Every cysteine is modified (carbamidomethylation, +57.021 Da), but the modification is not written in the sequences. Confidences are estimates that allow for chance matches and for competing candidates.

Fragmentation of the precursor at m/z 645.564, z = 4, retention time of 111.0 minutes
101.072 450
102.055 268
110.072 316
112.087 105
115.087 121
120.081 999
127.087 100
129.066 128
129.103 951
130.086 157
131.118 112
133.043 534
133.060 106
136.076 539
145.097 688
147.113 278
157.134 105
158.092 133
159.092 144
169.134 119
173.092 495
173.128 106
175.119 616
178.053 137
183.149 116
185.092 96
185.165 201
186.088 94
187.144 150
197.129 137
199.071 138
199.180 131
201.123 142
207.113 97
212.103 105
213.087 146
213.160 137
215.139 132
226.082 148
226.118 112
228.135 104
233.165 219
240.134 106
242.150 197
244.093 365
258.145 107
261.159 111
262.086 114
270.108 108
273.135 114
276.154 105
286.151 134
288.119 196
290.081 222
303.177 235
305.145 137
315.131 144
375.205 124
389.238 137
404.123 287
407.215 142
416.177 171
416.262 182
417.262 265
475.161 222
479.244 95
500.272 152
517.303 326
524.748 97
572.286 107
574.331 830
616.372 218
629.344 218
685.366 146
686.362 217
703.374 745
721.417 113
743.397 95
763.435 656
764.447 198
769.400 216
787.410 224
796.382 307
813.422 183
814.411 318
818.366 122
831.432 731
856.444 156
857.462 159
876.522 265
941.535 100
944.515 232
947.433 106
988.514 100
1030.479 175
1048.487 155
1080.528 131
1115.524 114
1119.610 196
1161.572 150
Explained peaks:
immonium Q: 101.072
immonium E: 102.055
immonium R-17: 112.087
immonium F: 120.081
immonium C(cam): 133.043
y1-17: 158.092
y1: 175.119
a2: 233.165
b2: 261.159
int PDG: 270.108
y2-17: 286.151
int EGT: 288.119
y2: 303.177
int ENA: 315.131
int CEN: 404.123
y7-18(2+): 407.215
int QEGT: 416.177
y3: 416.262
b3: 417.262
int CENA: 475.161
b9(2+): 524.748
b10-18(2+): 572.286
y5: 574.331
b5: 629.344
y6-18: 685.366
b6: 686.362
y6: 703.374
b7-18: 769.400
b7: 787.410
y7-18: 813.422
y7-17: 814.411
b14(2+): 818.366
y7: 831.432
y8: 944.515
b8: 947.433
b9-18: 1030.479
b9: 1048.487
b10: 1161.572
Call: FLRPDGTCTLCENALQEGTLQR - confident, 99%
Mods: only the fixed ones
From protein: Perforin-1 (PRF1, P14222)
Protein positions: 66-87
Species: Homo sapiens
Neutral mass: 2578.227 Da
Order not shown by the fragments: F1-L2, P4-D5, C11-A14, G18-T19

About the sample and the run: Derived from Homo sapiens. Sample details: material: peripheral blood mononuclear cells; treatment: inflammatory stimulation; extract: nuclear proteins; method: Q Exactive LC-MS/MS. Enzymatic digestion was performed using trypsin. Frag. method: HCD.